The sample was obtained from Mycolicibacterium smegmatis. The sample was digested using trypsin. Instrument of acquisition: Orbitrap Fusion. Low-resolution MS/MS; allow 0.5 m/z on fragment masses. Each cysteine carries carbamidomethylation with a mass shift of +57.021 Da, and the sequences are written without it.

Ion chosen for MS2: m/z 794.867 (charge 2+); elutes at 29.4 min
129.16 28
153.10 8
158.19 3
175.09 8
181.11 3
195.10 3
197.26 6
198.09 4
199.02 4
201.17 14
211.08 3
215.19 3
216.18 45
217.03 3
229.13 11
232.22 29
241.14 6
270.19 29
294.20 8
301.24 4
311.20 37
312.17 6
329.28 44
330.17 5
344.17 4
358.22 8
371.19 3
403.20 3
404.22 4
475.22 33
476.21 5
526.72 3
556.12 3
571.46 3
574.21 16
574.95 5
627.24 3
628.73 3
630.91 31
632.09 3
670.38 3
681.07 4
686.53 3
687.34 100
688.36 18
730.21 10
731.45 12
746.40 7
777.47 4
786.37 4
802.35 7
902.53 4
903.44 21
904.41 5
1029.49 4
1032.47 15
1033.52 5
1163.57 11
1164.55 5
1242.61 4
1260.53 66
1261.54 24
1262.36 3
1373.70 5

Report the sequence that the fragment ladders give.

Neutral mass 1587.719 Da (precursor m/z 794.867, 2+).

For the y series, read from the C-terminus and start from water plus a proton (19.018):
y1 175.09: +156.07 = R
y2 232.22: +57.13 = G
y4 404.22: +172.00 = possibly A + T, or D + G (order not shown)
y5 475.22: +71.00 = A
y7 687.34: +212.12 = possibly D + P, or L/I + V (order not shown)
y8 802.35: +115.01 = D
y9 903.44: +101.09 = T
y10 1032.47: +129.03 = E
y11 1163.57: +131.10 = M
y12 1260.53: +96.96 = P
y13 1373.70: +113.17 = L/I
Gap between the last y ion and the whole peptide (MH+): 215.03 = possibly K/Q + S, or N + T (order not shown)

Starting from a proton (1.007), the b series reads from the N-terminus:
b2 216.18: +215.17 = possibly K/Q + S, or N + T (order not shown)
b3 329.28: +113.10 = L/I
b? 686.53: +357.25 = a gap (residues unknown)
b? 902.53: +216.00 = possibly D + T, or E + S (order not shown)

These singly charged ions give only part of the sequence: <gap 215.17>LPMETD<gap 212.12>A<gap 172.00>GR. Leu and Ile weigh the same, so both are written L.

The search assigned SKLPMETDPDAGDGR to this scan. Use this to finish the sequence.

SK weighs 215.127, for the gap of 215.17.
PD weighs 212.080, for the gap of 212.12.
GD weighs 172.048, for the gap of 172.00.
The peptide's calculated mass is 1587.720 Da.

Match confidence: 0.99
Ions assigned: 158.19 -> y(1)-NH3; 175.09 -> y(1); 215.19 -> y(2)-NH3; 216.18 -> b(2); 232.22 -> y(2); 301.24 -> a(3); 311.20 -> b(3)-H2O; 329.28 -> b(3); 344.17 -> y(7)++; 404.22 -> y(4); 475.22 -> y(5); 476.21 -> y(5) isotope; 630.91 -> y(12)++; 686.53 -> b(6); 687.34 -> y(7); 688.36 -> y(7) isotope; 802.35 -> y(8); 902.53 -> b(8); 903.44 -> y(9); 904.41 -> y(9) isotope; 1032.47 -> y(10); 1033.52 -> y(10) isotope; 1163.57 -> y(11); 1164.55 -> y(11) isotope; 1260.53 -> y(12); 1261.54 -> y(12) isotope; 1373.70 -> y(13)